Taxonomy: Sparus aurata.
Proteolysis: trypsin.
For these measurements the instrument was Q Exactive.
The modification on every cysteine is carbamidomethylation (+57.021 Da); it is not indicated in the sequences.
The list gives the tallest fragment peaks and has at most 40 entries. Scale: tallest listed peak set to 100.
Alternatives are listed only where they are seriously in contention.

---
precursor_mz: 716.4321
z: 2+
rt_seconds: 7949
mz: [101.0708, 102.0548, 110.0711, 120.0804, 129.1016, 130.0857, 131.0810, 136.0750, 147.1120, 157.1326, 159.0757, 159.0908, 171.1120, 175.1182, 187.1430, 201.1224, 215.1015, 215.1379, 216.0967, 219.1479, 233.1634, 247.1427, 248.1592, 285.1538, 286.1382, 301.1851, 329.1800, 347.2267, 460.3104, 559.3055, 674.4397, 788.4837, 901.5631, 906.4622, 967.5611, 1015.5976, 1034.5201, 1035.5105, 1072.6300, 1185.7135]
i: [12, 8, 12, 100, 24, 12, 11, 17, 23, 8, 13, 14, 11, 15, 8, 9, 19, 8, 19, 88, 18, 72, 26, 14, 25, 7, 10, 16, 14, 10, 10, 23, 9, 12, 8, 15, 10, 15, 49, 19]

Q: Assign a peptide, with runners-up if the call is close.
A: VFIGNLNTLLVTK (confidence 99%)

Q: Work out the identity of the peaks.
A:
y1 +K: 147.1120
y2 +T: 248.1592
y3 +V: 347.2267
y4 +L: 460.3104
y6 +TL: 674.4397
y7 +N: 788.4837
y8 +L: 901.5631
y10 +GN: 1072.6300
y11 +I: 1185.7135
b2 +VF: 247.1427
y1-H2O: 129.1016
y1-NH3: 130.0857
a2: 219.1479
int IG: 171.1120
int TL-CO: 187.1430
int VT: 201.1224
int TL: 215.1379
int NT: 216.0967
int IGN: 285.1538
int LNT: 329.1800
imm(F): 120.0804